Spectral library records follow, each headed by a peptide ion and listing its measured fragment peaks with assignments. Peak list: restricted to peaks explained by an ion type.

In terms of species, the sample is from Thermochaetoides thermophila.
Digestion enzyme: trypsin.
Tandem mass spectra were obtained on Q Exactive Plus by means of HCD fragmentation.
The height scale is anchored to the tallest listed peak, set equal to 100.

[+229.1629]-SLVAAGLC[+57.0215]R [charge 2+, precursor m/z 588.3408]
112.087		7 "Imm-R-NH3"
133.043		19 "Imm-C(cam)"
158.092		11 "y1-NH3"
175.119		51 "y1"
230.170		68 "tag ion"
289.206		12 "a1"
317.201		38 "b1"
318.122		48 "y2-NH3"
335.148		5 "y2"
402.290		13 "a2"
430.285		38 "b2"
431.205		6 "y3-NH3"
488.227		8 "y4-NH3"
501.358		9 "a3"
505.255		11 "y4"
529.354		43 "b3"
559.263		7 "y5-NH3"
576.292		17 "y5"
579.336		25 "p-H2O++"
600.390		51 "b4"
630.302		6 "y6-NH3"
647.329		40 "y6"
671.428		36 "b5"
728.450		100 "b6"
746.397		39 "y7"
813.539		14 "a7"
841.534		45 "b7"
859.481		33 "y8"
973.573		5 "a8"
1001.556		14 "b8"
Chance of being right: 0.99

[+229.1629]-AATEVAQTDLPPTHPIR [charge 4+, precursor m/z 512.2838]
110.071		7 "Imm-H"
175.118		9 "y1"
200.102		6 "internal AQ"
217.081		5 "internal TD"
230.170		9 "tag ion"
261.660		2 "y4++"
296.159		2 "internal PPT"
301.206		4 "b1"
360.710		10 "y6++"
372.243		5 "b2"
385.255		15 "y3"
400.232		2 "y7-H2O++"
409.236		59 "y7++"
433.218		2 "internal PPTH"
455.280		7 "b3-H2O"
465.778		3 "y8++"
473.291		11 "b3"
522.313		7 "y4"
573.817		3 "y10++"
574.340		9 "a4"
584.321		4 "b4-H2O"
602.333		100 "b4"
623.362		6 "y5"
628.838		3 "y11-H2O++"
629.333		4 "y11-NH3++"
673.409		6 "a5"
701.402		42 "b5"
720.414		38 "y6"
772.439		15 "b6"
800.440		3 "y7-NH3"
817.466		61 "y7"
930.550		7 "y8"
1045.573		3 "y9"
1146.627		2 "y10"
Chance of being right: 0.98

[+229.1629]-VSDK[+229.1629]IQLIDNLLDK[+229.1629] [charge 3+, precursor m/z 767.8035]
230.169		62 "tag ion"
301.242		11 "a1"
329.237		16 "b1"
376.274		78 "y1"
444.779		17 "b4++"
491.301		42 "y2"
501.322		22 "b5++"
531.296		43 "b3"
565.351		83 "b6++"
604.385		56 "y3"
621.893		67 "b7++"
678.436		48 "b8++"
717.470		21 "y4"
735.949		100 "b9++"
761.795		17 "p-H2O+++"
762.129		57 "p-NH3+++"
762.463		86 "p-NH3+++ 13C"
792.970		74 "b10++"
831.512		58 "y5"
849.509		35 "b11++"
886.057		42 "y11++"
897.544		5 "b12-NH3++"
906.055		16 "b12++"
946.538		62 "y6"
963.567		41 "b13++"
987.084		26 "y13++"
1001.638		6 "b5"
1059.622		30 "y7"
1129.693		6 "b6"
1172.699		14 "y8"
1242.774		7 "b7"
1283.742		4 "y9-NH3"
1300.768		6 "y9"
1301.768		7 "y9 13C"
1413.843		5 "y10"
Chance of being right: 0.99

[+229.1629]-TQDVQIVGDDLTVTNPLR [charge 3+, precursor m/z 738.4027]
101.070		3 "Imm-Q"
175.118		5 "y1"
185.164		2 "internal IV-CO"
201.123		3 "internal TV"
213.159		2 "internal IV"
230.170		4 "tag ion"
288.081		4 "internal GDD"
368.227		7 "y3-NH3"
385.254		11 "y3"
387.149		6 "internal VGDD"
459.275		4 "b2"
482.271		3 "y4-NH3"
499.297		9 "y4"
574.302		46 "b3"
600.344		26 "y5"
673.370		35 "b4"
699.413		21 "y6"
773.433		7 "a5"
800.462		43 "y7"
801.426		100 "b5"
886.517		4 "a6"
897.489		3 "b6-NH3"
913.545		16 "y8"
914.511		45 "b6"
1013.581		11 "b7"
1028.571		11 "y9"
1143.598		11 "y10"
1182.610		5 "y11-H2O"
1185.625		2 "b9"
1200.618		49 "y11"
1281.673		3 "y12-H2O"
1299.684		19 "y12"
Chance of being right: 0.99